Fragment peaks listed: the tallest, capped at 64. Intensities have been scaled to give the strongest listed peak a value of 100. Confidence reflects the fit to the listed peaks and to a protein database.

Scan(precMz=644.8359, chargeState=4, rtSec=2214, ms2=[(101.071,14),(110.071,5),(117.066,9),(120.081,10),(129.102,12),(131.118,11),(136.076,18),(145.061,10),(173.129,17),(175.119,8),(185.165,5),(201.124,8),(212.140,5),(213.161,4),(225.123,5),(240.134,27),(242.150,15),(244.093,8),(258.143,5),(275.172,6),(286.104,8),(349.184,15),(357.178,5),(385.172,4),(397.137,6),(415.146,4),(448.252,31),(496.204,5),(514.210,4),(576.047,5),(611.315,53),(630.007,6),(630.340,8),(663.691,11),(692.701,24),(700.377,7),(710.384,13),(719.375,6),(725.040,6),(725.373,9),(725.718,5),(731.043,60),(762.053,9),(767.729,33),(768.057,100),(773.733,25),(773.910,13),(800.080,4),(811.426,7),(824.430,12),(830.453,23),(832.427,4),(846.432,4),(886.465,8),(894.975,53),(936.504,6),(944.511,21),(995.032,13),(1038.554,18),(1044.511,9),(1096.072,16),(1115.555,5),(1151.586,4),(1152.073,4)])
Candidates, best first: {"GSLQDSTVELFRKAGYNVYVSSR": "99%"}
Modifications: none; Elemental formula: C113H178N32O37; Precursor error: +4.4 ppm; Intensity explained: 68%; Bonds covered: 18 of 22; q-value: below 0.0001; Source protein: ATP phosphoribosyltransferase (hisG, B2UR48); Position in protein: 12-34; Taxon: Akkermansia muciniphila; Order taken from the database: G1-S2, R12-K13, G15-Y16
Marked peaks: 175.119 -> y1, 349.184 -> y3, 448.252 -> y4, 611.315 -> y5, 710.384 -> y6, 824.430 -> y7, 1044.511 -> y9, 1115.555 -> y10, 700.377 -> y12^2+, 773.910 -> y13^2+, 830.453 -> y14^2+, 894.975 -> y15^2+, 944.511 -> y16^2+, 630.007 -> y16^3+, 995.032 -> y17^2+, 663.691 -> y17^3+, 1038.554 -> y18^2+, 692.701 -> y18^3+, 1096.072 -> y19^2+, 731.043 -> y19^3+, 773.733 -> y20^3+, 811.426 -> y21^3+, 145.061 -> b2, 258.143 -> b3, 886.465 -> y15-NH3^2+, 1151.586 -> y20-NH3^2+, 240.134 -> b3-H2O, 117.066 -> a2, 173.129 -> internal-SL-CO, 201.124 -> internal-SL, 242.150 -> internal-LQ, 244.093 -> internal-QD, 357.178 -> internal-LQD, 101.071 -> imm(Q), 120.081 -> imm(F), 136.076 -> imm(Y), 630.340 -> y16^3+ iso1

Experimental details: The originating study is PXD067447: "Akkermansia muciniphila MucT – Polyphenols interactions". Biological source: Akkermansia muciniphila ATCC BAA-835. Experimental condition: strain: MucT (ATCC BAA-835); material: cells; medium: basal medium; treatment: vehicle control; time: 12 h. Enzyme used for proteolysis: trypsin. MS/MS on Orbitrap Exploris 480, fragmentation by HCD.